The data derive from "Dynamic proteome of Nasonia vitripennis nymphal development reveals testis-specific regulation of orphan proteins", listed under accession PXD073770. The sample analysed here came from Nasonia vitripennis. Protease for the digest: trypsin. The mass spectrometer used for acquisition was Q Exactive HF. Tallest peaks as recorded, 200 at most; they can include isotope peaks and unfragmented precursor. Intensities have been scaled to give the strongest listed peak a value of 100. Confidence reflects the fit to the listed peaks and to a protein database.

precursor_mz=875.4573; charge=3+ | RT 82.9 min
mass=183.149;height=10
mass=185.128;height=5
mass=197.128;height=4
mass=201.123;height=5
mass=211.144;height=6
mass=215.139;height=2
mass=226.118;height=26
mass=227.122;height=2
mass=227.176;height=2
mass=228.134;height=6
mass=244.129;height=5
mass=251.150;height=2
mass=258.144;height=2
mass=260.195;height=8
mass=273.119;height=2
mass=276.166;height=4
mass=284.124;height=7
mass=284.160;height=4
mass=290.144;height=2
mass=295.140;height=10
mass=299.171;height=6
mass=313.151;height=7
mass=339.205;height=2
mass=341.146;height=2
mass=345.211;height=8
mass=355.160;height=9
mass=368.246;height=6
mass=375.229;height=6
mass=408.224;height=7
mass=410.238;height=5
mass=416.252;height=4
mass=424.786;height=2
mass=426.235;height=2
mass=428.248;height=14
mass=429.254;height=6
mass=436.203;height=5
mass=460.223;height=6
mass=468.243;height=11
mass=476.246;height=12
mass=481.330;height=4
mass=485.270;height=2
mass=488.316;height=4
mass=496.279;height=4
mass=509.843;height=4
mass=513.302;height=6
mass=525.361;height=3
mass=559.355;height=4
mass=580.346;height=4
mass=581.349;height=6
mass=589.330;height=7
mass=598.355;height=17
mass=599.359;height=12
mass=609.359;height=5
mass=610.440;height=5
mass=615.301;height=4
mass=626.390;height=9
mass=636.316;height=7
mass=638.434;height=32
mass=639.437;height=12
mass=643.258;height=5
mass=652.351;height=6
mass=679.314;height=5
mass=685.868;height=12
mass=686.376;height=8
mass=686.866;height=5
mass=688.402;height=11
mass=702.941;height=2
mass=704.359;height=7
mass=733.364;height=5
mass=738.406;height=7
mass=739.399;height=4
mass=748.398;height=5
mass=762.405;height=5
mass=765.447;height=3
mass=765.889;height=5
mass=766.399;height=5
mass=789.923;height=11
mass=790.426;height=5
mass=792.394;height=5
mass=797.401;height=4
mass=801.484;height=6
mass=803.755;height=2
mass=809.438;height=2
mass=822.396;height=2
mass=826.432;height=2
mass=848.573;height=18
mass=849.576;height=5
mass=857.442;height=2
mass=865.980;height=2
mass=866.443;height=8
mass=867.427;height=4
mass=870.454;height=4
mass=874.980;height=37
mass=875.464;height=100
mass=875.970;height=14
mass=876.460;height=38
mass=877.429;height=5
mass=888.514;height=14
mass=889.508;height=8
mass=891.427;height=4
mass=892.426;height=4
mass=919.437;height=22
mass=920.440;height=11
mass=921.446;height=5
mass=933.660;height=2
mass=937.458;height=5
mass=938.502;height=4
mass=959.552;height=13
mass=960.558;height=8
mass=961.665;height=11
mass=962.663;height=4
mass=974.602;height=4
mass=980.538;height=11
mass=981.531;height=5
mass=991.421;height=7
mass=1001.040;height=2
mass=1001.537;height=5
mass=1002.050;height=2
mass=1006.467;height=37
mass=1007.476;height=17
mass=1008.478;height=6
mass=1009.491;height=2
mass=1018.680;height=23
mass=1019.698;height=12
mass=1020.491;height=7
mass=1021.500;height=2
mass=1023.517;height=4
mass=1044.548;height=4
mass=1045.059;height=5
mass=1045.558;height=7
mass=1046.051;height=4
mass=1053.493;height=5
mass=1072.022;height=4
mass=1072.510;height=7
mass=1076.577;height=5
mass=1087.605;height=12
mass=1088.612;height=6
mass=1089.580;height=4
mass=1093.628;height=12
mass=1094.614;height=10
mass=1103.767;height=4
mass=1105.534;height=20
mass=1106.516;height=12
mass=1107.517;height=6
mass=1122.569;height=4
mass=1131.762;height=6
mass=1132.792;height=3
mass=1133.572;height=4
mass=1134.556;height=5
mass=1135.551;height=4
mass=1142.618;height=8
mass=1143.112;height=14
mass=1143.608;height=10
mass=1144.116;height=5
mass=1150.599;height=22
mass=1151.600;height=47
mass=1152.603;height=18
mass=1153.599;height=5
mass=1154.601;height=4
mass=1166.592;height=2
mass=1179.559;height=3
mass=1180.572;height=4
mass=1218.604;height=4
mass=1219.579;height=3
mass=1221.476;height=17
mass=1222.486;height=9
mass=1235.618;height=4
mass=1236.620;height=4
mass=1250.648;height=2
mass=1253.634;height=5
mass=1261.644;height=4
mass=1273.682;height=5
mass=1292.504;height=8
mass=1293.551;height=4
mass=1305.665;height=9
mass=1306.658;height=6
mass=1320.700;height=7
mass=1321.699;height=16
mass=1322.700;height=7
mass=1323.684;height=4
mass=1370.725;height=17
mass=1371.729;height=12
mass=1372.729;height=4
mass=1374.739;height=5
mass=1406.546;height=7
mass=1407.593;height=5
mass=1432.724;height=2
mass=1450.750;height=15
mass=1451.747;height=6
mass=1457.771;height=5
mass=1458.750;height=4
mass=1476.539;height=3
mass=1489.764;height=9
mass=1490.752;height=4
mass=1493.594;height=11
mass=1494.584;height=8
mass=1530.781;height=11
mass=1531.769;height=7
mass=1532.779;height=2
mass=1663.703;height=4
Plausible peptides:
1) RILAAIPLLGISNADDDGDDISVDR (almost certain)
Modifications: none; Molecular formula: C111H186N32O41; Mass error: +1.8 ppm; Explained intensity: 15%; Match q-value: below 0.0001; Protein: Uncharacterized protein (100119412, A0A7M7QVG1); Observed mass: 2623.350 Da; Stretches of unproven order: R1-I6, D17-D19, S22-V23, D24-R25
Interpreted peaks: 273.119 is y2-NH3, 290.144 is y2, 368.246 is b7++, 424.786 is b8++, 476.246 is y4, 481.330 is b9++, 509.843 is b10++, 589.330 is y5, 610.440 is a6, 638.434 is b6, 639.437 is b6 isotope, 704.359 is y6, 848.573 is b8, 849.576 is b8 isotope, 865.980 is b17-H2O++, 933.660 is a9, 961.665 is b9, 962.663 is b9 isotope, 991.421 is y9, 1018.680 is b10, 1103.767 is a11, 1131.762 is b11, 1221.476 is y11, 1222.486 is y11 isotope, 1292.504 is y12, 1406.546 is y13, 1493.594 is y14, 1663.703 is y16
Another precursor seems to contribute: GLKEGLPDLSSYLDKL (2+, m/z 874.48): 260.195 is y2, 428.248 is b4, 485.270 is b5, 598.355 is b6, 738.406 is y6, 1150.599 is y10, 1320.700 is y12